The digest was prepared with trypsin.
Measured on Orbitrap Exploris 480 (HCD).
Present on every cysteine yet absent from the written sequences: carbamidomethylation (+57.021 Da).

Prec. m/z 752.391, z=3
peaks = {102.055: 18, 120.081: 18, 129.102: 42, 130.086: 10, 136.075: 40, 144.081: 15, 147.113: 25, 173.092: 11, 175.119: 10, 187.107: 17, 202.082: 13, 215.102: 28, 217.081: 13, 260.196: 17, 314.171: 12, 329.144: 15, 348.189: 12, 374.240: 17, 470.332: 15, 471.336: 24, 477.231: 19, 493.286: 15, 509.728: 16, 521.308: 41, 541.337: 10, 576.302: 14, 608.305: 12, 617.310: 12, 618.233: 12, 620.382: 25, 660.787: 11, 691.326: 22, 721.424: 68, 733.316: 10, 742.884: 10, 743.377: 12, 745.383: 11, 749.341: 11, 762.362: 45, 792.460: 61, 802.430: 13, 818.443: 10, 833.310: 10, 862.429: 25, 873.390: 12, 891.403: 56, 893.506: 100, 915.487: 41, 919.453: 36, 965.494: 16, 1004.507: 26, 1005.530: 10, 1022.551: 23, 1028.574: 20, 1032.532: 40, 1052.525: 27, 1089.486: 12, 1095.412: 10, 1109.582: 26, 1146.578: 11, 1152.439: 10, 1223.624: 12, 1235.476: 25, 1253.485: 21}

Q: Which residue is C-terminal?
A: Lysine (K).

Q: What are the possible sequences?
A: VDNYKELGLNSETATVFNLK (prob. 0.99)

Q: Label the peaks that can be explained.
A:
147.113,y1 +K
260.196,y2 +L
374.240,y3 +N
521.308,y4 +F
620.382,y5 +V
721.424,y6 +T
792.460,y7 +A
893.506,y8 +T
1022.551,y9 +E
1109.582,y10 +S
1223.624,y11 +N
215.102,b2 +VD
329.144,b3 +N
749.341,b6 +YKE
862.429,b7 +L
919.453,b8 +G
1032.532,b9 +L
1146.578,b10 +N
617.310,b11^2 +S
129.102,y1-H2O
130.086,y1-NH3
1005.530,y9-NH3
608.305,b11-H2O^2
187.107,a2
173.092,int. TA
202.082,int. NS
217.081,int. SE
102.055,E immonium
120.081,F immonium
136.075,Y immonium
Likely also present: YDTMHGQFDGTIEADVENSK (3+, m/z 752.99): y3 348.189, y4 477.231, y5 576.302, y6 691.326, y7 762.362, y8 891.403, b9 1095.412, b10 1152.439, b11 1253.485